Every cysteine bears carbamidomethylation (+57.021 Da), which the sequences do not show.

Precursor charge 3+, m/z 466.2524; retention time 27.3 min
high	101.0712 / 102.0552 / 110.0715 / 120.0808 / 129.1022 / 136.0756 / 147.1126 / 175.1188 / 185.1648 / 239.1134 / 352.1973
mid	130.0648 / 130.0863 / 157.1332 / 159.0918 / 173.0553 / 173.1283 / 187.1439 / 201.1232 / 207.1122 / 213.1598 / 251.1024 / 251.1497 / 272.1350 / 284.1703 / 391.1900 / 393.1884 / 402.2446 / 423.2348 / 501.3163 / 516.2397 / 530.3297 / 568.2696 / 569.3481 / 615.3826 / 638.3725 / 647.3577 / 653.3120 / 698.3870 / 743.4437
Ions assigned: 110.0715 = imm H; 129.1022 = y1-H2O; 147.1126 = y1; 101.0712 = a1; 352.1973 = int(TIH); 102.0552 = imm E; 130.0863 = y1-NH3; 568.2696 = b5-H2O; 284.1703 = y2; 569.3481 = y5; 698.3870 = y6; 423.2348 = int(ATIH)
Interpretation: QTIQDLEATIHK
Conf.: high, 90%
Error: -0.3 ppm; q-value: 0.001

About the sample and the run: Organism of origin: Pocillopora acuta. Experimental condition: material: whole larvae (pool of 10); time: stage 4 settler. The proteins had been digested by trypsin. MS/MS on Q Exactive HF, fragmentation by HCD.